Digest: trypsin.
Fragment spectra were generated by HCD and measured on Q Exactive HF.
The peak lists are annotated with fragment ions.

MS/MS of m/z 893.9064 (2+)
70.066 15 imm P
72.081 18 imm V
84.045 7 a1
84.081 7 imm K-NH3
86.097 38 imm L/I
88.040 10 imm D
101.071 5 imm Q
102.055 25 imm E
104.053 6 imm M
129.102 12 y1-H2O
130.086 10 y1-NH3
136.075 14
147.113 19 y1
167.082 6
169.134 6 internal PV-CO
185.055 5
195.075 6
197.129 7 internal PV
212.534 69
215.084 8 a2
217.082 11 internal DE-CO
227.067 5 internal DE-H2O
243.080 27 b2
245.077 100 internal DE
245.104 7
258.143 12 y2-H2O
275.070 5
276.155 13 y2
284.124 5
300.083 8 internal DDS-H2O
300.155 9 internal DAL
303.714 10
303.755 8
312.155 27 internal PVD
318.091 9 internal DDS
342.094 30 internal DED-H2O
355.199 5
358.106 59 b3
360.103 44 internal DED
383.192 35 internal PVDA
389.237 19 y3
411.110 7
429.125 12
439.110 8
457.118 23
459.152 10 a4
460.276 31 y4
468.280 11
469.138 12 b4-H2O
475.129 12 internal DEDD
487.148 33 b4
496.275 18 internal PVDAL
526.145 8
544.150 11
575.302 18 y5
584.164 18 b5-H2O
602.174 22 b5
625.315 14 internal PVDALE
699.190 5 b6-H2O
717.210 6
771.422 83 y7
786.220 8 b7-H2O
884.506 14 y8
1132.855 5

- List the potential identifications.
  1. (pyro)-QMDEDDSVLPVDALEK: confident

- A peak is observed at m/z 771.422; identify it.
  The peak at m/z 771.422 is y7: the last 7 residues (PVDALEK), charge 1+.

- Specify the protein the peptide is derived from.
  DNA-directed RNA polymerase subunit beta (rpoB, A0A3F3HHE0), residues 1154 to 1169.